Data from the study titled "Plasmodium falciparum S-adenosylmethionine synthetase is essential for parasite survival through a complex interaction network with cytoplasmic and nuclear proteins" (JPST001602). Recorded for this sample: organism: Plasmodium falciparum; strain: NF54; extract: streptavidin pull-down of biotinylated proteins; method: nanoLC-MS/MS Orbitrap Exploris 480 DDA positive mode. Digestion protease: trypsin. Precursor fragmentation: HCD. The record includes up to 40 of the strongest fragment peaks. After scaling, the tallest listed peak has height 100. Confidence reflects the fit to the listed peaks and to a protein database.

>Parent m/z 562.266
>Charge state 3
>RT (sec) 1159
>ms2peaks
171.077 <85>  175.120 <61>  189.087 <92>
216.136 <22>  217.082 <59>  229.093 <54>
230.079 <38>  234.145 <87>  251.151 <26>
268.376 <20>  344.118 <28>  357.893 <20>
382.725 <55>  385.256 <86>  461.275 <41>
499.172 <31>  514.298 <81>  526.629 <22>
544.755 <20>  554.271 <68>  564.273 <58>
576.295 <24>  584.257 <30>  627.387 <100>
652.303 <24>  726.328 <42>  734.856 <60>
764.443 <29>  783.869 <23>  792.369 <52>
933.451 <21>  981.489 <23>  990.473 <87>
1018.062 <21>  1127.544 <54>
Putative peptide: TDNNIHGDEIDNISK
Confidence in the match: 99%
Mods: none | Molecular formula: C68H109N21O29 | Calculated monoisotopic mass: 1683.7700 Da | Bonds covered: 8 of 14 | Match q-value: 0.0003 | Measured neutral mass: 1683.776 Da | Stretches of unproven order: N3-I5, D8-I10, N12-I13, S14-K15
Ion assignments: 189.09 = a2, 216.14 = y2-H2O, 217.08 = b2, 229.09 = NN internal, 230.08 = DN internal, 234.15 = y2, 251.15 = IH internal, 344.12 = DNN internal, 461.28 = y4, 564.27 = y10^2+, 576.30 = y5, 726.33 = b13^2+, 734.86 = y13^2+, 783.87 = y14-NH3^2+, 792.37 = y14^2+, 933.45 = y8, 990.47 = y9, 1127.54 = y10